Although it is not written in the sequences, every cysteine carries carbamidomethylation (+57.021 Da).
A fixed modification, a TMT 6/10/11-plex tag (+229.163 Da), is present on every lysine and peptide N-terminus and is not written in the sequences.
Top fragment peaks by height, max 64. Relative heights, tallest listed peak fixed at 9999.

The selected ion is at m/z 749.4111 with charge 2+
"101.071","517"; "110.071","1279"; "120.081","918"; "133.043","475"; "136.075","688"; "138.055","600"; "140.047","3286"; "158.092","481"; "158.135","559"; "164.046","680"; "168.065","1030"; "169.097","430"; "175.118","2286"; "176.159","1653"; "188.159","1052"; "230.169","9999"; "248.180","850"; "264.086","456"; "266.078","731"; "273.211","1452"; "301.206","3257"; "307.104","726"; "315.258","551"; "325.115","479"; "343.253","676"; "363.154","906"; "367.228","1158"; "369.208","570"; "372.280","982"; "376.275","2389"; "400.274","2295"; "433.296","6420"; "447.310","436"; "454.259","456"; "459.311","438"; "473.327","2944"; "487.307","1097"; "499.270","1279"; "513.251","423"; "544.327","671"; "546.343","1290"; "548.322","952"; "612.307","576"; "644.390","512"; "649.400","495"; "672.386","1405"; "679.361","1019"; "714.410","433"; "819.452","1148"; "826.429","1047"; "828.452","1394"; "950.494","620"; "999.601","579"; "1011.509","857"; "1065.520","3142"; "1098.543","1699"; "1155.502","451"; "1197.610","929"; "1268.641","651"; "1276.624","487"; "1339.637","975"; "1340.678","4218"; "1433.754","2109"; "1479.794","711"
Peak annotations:
376.28  y1 +K
433.30  y2 +G
548.32  y3 +D
679.36  y4 +M
826.43  y5 +F
1011.51  y7 +GQ
1098.54  y8 +S
1197.61  y9 +V
301.21  b1 +A
400.27  b2 +V
487.31  b3 +S
544.33  b4 +G
672.39  b5 +Q
819.45  b6 +F
950.49  b7 +M
1065.52  b8 +D
273.21  a1
372.28  a2
459.31  a3
644.39  a5
101.07  imm. Q
120.08  imm. F
230.17  tag ion
Call: AVSGQFMDGK 99%
Chemical formula: C60[13C]8H110N14[15N]2O19S
Theoretical neutral mass: 1496.8063 Da
Mass error: +0.9 ppm
Intensity explained: 51%
From protein: Myosin motor domain-containing protein (NEMVEDRAFT_v1g60683, A7RUF8)
Observed mass: 1496.808 Da
Cleavage: one end was not made by the enzyme

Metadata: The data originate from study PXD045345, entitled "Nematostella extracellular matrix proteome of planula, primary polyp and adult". The sample originates from Nematostella vectensis. Sample conditions: material: decellularized mesoglea (extracellular matrix). Proteins were subjected to digestion with trypsin. Spectra from Q Exactive.